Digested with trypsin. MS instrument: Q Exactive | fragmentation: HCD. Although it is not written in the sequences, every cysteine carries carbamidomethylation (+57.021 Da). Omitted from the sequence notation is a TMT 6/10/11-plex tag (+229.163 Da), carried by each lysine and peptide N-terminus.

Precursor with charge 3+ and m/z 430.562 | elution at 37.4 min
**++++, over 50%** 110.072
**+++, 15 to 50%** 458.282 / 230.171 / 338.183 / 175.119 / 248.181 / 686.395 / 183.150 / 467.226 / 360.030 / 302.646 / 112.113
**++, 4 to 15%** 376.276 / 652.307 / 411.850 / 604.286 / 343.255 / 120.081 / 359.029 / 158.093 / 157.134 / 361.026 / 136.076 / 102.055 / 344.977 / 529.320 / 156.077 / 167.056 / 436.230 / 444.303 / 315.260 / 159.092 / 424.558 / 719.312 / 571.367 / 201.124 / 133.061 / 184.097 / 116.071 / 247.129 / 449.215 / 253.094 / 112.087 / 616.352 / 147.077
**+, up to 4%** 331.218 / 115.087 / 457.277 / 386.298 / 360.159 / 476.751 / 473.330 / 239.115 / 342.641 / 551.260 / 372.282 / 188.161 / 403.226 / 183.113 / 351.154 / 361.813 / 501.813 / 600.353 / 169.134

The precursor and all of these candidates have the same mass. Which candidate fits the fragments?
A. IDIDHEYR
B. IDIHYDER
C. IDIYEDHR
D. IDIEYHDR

Answer: A

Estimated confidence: confident
Identified fragments:
m/z 110.072: Imm-H
m/z 458.282: b2
m/z 230.171: tag ion
m/z 338.183: y2
m/z 175.119: y1
m/z 686.395: b4
m/z 467.226: y3
m/z 302.646: y4 2+
m/z 604.286: y4
m/z 343.255: b1
m/z 158.093: y1-NH3
m/z 136.076: Imm-Y
m/z 102.055: Imm-E
m/z 315.260: a1
m/z 424.558: precursor-H2O 3+
m/z 719.312: y5
m/z 571.367: b3
m/z 449.215: y3-H2O
m/z 253.094: DH internal
m/z 112.087: Imm-R-NH3
m/z 360.159: y5 2+
m/z 476.751: b6 2+
m/z 403.226: b5-H2O 2+
m/z 351.154: y5-H2O 2+